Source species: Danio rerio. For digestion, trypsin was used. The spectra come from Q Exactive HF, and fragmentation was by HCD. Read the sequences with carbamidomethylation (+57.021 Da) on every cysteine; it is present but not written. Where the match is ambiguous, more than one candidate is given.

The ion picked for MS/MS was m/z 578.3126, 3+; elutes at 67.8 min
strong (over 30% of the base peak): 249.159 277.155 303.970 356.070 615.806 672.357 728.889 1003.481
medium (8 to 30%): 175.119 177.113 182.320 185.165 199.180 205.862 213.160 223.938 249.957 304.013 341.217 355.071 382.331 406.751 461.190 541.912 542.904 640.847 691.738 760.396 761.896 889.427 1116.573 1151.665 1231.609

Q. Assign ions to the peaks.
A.
* 249.159 = a2+
* 277.155 = b2+
* 341.217 = internal LIN
* 615.806 = y10++
* 672.357 = y11++
* 728.889 = y12++
* 760.396 = y6+
* 889.427 = y7+
* 1003.481 = y8+
* 1116.573 = y9+
* 1231.609 = b10+

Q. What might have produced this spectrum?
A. YLLINLNEEEQARK
Estimated probability: 99%